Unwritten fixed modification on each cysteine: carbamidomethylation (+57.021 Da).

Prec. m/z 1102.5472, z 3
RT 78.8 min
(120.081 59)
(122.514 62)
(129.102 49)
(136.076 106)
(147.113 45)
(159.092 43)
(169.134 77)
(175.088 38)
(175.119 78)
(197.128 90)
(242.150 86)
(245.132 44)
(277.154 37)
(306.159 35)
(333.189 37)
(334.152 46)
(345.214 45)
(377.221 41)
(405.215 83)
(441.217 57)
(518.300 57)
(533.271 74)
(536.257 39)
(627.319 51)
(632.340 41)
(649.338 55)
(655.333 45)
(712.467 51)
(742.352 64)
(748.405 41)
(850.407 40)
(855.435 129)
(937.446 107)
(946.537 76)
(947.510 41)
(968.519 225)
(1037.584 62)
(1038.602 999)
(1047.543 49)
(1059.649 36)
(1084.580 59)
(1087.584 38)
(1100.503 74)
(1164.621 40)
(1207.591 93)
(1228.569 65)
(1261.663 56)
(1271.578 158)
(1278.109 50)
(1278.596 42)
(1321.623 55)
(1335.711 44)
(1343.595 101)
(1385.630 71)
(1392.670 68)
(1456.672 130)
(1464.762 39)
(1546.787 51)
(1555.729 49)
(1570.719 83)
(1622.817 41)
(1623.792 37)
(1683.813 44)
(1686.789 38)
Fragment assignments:
y1+ +R: 175.119
y3+ +AS: 333.189
y5+ +AE: 533.271
y6+ +V: 632.340
y8+ +SM: 850.407
y9+ +S: 937.446
y10+ +Y: 1100.503
y11+ +Q: 1228.569
y12+ +D: 1343.595
y13+ +L: 1456.672
y14+ +N: 1570.719
y15+ +I: 1683.813
b8+: 855.435
b9+ +I: 968.519
b11+ +PV: 1164.621
b15+: 1622.817
b10-H2O+: 1047.543
internal PVSELE: 655.333
immonium Y: 136.076
Peptide call: AAYHE(+14.02)GLVIPVSELEINLDQYSSMVAEASR (50%); else other (50%)

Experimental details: Conditions of this sample: organism: Metallosphaera javensis; material: whole cells; treatment: none (host monoculture). The digesting enzyme was trypsin. Instrument and fragmentation method: Orbitrap Exploris 480, HCD.